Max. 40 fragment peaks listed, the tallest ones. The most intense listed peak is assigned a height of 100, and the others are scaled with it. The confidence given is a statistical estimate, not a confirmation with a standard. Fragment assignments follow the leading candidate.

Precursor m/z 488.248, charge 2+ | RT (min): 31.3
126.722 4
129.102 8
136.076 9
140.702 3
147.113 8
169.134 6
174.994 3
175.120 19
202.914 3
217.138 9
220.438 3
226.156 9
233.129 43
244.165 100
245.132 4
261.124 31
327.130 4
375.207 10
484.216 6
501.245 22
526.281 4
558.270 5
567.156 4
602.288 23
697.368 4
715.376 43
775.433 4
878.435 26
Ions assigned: 175.120 [y1+]; 501.245 [y4+]; 602.288 [y5+]; 715.376 [y6+]; 878.435 [y7+]; 261.124 [b2+]; 484.216 [y4-NH3+]; 697.368 [y6-H2O+]; 233.129 [a2+]; 327.130 [internal PND]; 136.076 [Y immonium]
Rank 1: PYLTPNDR
Estimated confidence: near certain
Elemental formula: C43H66N12O14; Calculated mass: 974.4821 Da; Explained intensity: 56%; Cleavages seen: 5 of 7; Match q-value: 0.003; Protein match: Aminopeptidase N (ANPEP, P15144); Position in protein: 91-98

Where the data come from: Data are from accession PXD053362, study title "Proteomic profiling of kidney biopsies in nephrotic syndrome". The sample originates from Homo sapiens. Sample details: material: laser-microdissected kidney biopsy tissue (FFPE); clinical group: idiopathic nephrotic syndrome. The peptides come from proteins digested with trypsin. Tandem mass spectra were obtained on Orbitrap Exploris 480 by means of HCD fragmentation.